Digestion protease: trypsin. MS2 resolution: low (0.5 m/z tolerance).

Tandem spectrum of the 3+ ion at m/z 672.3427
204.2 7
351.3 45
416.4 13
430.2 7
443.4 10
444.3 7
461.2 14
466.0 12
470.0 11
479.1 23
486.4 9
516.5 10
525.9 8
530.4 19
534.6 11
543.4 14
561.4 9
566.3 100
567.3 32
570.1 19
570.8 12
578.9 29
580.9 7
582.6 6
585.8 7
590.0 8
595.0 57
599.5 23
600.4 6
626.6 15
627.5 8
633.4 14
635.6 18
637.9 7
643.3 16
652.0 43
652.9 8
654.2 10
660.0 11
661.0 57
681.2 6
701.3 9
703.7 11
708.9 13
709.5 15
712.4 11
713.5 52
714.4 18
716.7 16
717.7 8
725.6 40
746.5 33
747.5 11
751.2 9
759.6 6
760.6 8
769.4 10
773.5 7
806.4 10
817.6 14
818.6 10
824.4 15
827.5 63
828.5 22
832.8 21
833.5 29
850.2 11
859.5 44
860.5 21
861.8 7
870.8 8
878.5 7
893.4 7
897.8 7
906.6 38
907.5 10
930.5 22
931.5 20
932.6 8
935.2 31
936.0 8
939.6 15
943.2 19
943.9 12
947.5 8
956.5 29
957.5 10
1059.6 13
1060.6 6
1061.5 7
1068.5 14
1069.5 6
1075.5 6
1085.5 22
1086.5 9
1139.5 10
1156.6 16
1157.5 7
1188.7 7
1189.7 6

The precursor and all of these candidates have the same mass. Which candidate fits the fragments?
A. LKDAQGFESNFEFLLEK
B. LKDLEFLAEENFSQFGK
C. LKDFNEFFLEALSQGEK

(B)
b and y ions matched: 3 for A, 31 for B and 7 for C.

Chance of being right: 0.99
Fragment ions:
* 204.2 = y2
* 351.3 = y3
* 430.2 = b7(2+)
* 461.2 = y4-18
* 466.0 = b8(2+)
* 479.1 = y4 or y8(2+)
* 530.4 = b9(2+)
* 543.4 = y9(2+)
* 566.3 = y5
* 567.3 = y5 isotope
* 578.9 = y10(2+)
* 585.8 = b10-18(2+)
* 595.0 = b10(2+)
* 599.5 = b5
* 600.4 = b5 isotope
* 635.6 = y11(2+)
* 652.0 = b11(2+)
* 708.9 = y12(2+)
* 713.5 = y6
* 714.4 = y6 isotope
* 725.6 = b12(2+)
* 746.5 = b6
* 747.5 = b6 isotope
* 769.4 = b13(2+)
* 773.5 = y13(2+)
* 827.5 = y7
* 828.5 = y7 isotope
* 859.5 = b7
* 860.5 = b7 isotope
* 878.5 = y15-18(2+)
* 906.6 = b15(2+)
* 930.5 = b8
* 935.2 = b16(2+)
* 956.5 = y8
* 957.5 = y8 isotope
* 1059.6 = b9
* 1060.6 = b9 isotope
* 1085.5 = y9
* 1086.5 = y9 isotope
* 1139.5 = y10-17
* 1156.6 = y10
* 1157.5 = y10 isotope
* 1188.7 = b10